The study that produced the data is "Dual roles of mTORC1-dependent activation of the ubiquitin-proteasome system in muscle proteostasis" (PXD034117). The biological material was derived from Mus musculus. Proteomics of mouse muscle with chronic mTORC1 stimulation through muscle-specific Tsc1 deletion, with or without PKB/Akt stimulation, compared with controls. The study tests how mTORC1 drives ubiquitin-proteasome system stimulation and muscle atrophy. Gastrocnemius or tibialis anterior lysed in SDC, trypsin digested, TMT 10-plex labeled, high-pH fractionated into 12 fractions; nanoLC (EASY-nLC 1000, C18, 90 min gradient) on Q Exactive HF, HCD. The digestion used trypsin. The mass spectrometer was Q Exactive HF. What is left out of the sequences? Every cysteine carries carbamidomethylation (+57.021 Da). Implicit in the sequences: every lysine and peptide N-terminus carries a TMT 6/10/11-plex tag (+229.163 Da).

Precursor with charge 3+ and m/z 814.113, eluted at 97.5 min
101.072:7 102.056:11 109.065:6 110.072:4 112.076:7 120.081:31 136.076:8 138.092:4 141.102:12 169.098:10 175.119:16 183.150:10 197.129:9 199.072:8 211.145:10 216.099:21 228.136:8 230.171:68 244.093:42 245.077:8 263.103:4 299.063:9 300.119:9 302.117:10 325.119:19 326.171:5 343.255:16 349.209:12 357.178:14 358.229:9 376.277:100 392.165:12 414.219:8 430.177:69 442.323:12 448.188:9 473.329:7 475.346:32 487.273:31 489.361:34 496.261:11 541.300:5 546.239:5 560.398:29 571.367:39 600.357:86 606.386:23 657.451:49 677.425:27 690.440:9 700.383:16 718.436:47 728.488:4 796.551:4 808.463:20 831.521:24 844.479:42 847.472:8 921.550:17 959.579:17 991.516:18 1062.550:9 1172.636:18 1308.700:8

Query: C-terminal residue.
Lysine, symbol K.

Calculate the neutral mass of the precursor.
2439.317 Da, calculated as (m/z − 1.00728) × 3.

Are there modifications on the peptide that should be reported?
The answer is yes: oxidation on M6.

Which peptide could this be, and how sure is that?
#1 QELPFM[Oxidation]ATENIIMAMVK, 0.99

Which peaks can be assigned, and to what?
101.072	imm Q
102.056	imm E
120.081	imm F
230.171	intact tag
357.178	int ENI
358.229	b1
376.277	y1
392.165	int PFM[Oxidation]
475.346	y2
487.273	b2
600.357	b3
606.386	y3
677.425	y4
808.463	y5
844.479	b5
921.550	y6
991.516	b6
1062.550	b7
Looks chimeric with: IVEFLQSFDEITAM[Oxidation]TGDGVNDAPALK (4+), giving b2 442.323, y2 489.361, y3 560.398, b3 571.367, y4 657.451, b4 718.436, y5 728.488, b5 831.521, b6 959.579, b9 1308.700